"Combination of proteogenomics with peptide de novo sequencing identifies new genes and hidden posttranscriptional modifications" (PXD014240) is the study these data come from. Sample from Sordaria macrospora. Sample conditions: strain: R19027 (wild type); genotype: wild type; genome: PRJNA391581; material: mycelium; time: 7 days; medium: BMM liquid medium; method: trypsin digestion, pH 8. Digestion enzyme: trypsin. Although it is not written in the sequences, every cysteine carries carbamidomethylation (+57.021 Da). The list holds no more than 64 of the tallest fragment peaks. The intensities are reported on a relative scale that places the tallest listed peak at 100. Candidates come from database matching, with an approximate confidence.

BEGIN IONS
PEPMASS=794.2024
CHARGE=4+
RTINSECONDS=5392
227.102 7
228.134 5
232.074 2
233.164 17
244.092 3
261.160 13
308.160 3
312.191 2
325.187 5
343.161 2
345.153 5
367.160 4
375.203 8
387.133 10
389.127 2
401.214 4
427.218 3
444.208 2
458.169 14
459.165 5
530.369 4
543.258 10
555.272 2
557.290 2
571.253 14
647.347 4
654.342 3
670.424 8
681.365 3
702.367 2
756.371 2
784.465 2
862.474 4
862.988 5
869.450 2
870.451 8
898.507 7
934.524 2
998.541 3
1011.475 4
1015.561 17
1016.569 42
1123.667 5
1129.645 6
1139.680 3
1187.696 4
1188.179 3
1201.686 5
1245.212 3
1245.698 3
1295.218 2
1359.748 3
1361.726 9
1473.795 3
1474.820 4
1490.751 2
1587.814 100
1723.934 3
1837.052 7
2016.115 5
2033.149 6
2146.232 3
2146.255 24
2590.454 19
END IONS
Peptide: FLNPITDGAVLPVLHLNGYKINNPTILAR
Probability: 90%
Alternative assignments: none close
Monoisotopic mass: 3172.7761 Da
Matched intensity: 29%
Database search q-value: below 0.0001
From protein: Phosphoketolase (SMACR_06396, A0A8S8ZI62)
Position in protein: 209-237
Protein's organism: Sordaria macrospora
Precursor neutral mass: 3172.780 Da
Order not shown by the fragments: F1-L2, P4-I5, T6-V10, P12-V13, H15-L16, G18-Y19, K20-I21, P24-R29
Marked peaks:
- 228.134: internal GAV
- 233.164: a2
- 244.092: internal DGA
- 261.160: b2
- 312.191: internal PIT
- 325.187: internal LNP
- 343.161: internal DGAV
- 375.203: b3
- 427.218: internal PITD
- 555.272: internal PITDGA
- 670.424: y6
- 784.465: y7
- 862.474: y15++
- 898.507: y8
- 1129.645: b21-H2O++
- 1139.680: y10
- 1295.218: y24++
- 1359.748: y12
- 1473.795: y13
- 1723.934: y15
- 1837.052: y16
- 2016.115: y18-NH3
- 2033.149: y18
- 2146.255: y19